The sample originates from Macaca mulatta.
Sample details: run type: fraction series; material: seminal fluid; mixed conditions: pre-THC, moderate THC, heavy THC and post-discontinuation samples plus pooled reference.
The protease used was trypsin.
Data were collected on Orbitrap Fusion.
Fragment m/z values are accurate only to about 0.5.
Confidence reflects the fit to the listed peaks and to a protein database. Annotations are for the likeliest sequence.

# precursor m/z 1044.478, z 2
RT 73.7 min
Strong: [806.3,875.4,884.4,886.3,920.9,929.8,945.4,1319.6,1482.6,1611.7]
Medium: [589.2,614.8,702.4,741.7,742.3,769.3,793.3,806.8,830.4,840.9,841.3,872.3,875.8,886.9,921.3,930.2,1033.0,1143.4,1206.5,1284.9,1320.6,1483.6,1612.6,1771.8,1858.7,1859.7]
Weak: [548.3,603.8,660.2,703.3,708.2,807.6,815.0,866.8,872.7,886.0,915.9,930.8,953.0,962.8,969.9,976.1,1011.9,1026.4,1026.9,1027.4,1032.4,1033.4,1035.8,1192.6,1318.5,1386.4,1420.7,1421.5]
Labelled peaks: none
Candidates, best first: no confident match
Observed mass: 2086.941 Da